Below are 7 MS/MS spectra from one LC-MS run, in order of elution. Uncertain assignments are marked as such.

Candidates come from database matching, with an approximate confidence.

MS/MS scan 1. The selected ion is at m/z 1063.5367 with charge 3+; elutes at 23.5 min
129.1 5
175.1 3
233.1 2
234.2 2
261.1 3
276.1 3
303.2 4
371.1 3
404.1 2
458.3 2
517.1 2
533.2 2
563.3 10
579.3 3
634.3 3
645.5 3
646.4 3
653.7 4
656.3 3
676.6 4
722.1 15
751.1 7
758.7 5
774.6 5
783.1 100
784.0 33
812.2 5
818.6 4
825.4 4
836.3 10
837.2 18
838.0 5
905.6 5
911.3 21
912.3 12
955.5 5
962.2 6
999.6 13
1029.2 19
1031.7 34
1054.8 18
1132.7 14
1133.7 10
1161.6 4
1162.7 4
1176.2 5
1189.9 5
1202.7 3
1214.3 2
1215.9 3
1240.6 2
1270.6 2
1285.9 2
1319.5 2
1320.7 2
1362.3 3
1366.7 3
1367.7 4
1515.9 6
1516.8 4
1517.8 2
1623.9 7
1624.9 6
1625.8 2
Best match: EAEQTCRHLTAQVRSLEAQVAHADQQLR
Confidence: leaning, 65%
Identified fragments: y14²⁺ 783.1, y16²⁺ or y24³⁺ 911.3, y22-H2O³⁺ 837.2, b27-H2O³⁺ 999.6, b14 1623.9, b14 iso1 1624.9, b8 955.5, b21²⁺ 1161.6, y1 175.1, b4 458.3, b11 1240.6

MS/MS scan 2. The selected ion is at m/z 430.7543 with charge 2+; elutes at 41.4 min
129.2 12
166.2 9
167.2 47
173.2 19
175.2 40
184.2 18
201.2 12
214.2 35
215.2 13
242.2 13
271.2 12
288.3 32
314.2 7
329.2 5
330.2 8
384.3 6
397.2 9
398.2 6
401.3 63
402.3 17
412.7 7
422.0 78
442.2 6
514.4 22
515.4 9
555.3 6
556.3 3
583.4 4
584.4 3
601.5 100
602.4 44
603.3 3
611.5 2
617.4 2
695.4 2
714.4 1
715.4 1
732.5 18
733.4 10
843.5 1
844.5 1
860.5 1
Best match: QMSLLLR
Confidence: confident, 99%
Mods: none
Identified fragments: y5 601.5, prec-H2O²⁺ 422.0, y3 401.3, y5 iso1 602.4, y1 175.2, y2 288.3, y4 514.4, y6 732.5, y3 iso1 402.3, b2-H2O 242.2, y2-NH3 271.2, y6 iso1 733.4, y4 iso1 515.4, b3-NH3 330.2, b4-H2O 442.2, b5-H2O 555.3, y3-NH3 384.3, b3-H2O 329.2, y5-H2O 583.4

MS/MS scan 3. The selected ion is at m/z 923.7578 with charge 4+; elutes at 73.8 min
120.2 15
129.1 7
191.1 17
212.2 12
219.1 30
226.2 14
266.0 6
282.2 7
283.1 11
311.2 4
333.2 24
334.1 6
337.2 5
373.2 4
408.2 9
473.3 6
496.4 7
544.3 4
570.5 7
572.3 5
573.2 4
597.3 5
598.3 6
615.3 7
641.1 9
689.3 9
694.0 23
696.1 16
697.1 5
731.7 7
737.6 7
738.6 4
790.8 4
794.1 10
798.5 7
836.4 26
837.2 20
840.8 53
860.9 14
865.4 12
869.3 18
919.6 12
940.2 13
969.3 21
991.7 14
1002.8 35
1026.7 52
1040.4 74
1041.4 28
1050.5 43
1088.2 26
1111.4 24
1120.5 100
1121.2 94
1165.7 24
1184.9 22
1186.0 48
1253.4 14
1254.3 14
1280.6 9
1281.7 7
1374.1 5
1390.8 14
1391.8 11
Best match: no confident match

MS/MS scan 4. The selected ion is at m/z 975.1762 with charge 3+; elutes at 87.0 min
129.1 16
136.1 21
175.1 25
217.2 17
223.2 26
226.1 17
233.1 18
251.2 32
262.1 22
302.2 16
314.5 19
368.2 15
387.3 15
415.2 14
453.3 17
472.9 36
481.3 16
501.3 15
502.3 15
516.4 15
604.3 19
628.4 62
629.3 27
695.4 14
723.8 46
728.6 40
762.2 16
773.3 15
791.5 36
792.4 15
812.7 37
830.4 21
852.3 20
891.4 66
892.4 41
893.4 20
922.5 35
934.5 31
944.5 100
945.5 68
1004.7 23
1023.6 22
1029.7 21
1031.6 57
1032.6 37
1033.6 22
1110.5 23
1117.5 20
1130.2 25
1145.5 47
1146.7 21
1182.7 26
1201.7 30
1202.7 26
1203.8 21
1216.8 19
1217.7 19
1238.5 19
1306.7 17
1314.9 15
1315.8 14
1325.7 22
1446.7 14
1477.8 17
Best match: QMTLM[Oxidation]LLVSTLQAFIEGSSLGEFHVR
Confidence: doubtful, 15%
Other contenders: QM[Oxidation]TLMLLVSTLQAFIEGSSLGEFHVR - doubtful, 10%
The doubt is over which residue is modified.
Identified fragments (top candidate): y8 944.5, y8 iso1 945.5, y9 1031.6, b13²⁺ 723.8, y9 iso1 1032.6, y8²⁺ 472.9, y1 175.1, b24²⁺ 1325.7, b10-NH3 1117.5, b5-NH3 604.3, y22-H2O²⁺ 1216.8, y13 1477.8, y9²⁺ 516.4, b13 1446.7

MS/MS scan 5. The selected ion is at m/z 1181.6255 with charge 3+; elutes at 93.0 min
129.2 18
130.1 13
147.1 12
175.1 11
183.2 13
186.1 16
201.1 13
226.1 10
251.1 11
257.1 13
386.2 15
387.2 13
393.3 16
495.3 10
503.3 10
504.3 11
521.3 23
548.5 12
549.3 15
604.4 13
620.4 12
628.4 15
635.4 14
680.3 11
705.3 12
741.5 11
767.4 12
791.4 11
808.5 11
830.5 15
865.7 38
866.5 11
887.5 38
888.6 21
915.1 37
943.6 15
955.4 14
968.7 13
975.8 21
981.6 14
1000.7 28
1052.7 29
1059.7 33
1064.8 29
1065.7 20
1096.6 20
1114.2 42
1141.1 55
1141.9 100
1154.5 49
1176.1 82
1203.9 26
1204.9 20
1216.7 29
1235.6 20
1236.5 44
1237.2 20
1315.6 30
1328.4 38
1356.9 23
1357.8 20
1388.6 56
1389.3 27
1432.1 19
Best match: none found

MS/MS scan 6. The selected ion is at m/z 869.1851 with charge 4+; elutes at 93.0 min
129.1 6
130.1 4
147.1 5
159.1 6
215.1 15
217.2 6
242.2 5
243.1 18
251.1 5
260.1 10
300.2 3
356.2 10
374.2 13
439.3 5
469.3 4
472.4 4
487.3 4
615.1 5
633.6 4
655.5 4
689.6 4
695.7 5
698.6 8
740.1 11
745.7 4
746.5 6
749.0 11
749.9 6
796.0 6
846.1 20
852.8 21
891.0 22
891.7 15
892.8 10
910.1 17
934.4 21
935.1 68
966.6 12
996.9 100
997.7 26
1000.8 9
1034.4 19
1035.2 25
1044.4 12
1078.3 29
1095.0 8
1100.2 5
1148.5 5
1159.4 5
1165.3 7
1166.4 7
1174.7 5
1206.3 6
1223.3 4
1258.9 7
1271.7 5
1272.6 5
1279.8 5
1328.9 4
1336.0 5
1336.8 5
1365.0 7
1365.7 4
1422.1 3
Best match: ELMLWMDGINLQMDAQERPRDVSSADLVIK
Confidence: fairly confident, 90%
Mods: none
Identified fragments: y26³⁺ 996.9, y28³⁺ 1078.3, y24³⁺ 891.0, y23³⁺ 852.8, y25³⁺ 934.4, b14²⁺ 846.1, y27³⁺ 1034.4, b2 243.1, a2 215.1, b3 374.2, b3-H2O 356.2, y2 260.1, y1-H2O 129.1, imm. W 159.1, y2-H2O 242.2, y1 147.1, y24²⁺ 1336.0, y4 472.4, b4 487.3, b4-H2O 469.3

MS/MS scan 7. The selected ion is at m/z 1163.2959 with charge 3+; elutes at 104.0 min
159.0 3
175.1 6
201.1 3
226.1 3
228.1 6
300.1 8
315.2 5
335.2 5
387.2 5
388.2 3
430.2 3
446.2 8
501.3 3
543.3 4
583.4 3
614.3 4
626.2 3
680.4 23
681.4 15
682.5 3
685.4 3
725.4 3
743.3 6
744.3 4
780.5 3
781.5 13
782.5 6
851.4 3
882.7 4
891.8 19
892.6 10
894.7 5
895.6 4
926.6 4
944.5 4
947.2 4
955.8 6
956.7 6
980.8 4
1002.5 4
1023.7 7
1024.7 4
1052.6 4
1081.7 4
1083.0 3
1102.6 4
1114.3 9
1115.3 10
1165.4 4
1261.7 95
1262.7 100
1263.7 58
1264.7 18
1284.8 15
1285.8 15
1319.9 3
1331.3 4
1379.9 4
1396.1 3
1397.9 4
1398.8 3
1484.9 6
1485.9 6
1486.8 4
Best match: no confident match

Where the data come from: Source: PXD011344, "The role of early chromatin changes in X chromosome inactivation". The sample is from Mus musculus. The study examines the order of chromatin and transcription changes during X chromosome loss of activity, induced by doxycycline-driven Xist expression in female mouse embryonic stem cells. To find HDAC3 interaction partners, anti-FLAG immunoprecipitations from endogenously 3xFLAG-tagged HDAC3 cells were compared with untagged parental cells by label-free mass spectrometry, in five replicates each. Cleavage enzyme: trypsin. Which instrument and fragmentation? Orbitrap Fusion and HCD. Fragment m/z values are accurate only to about 0.5.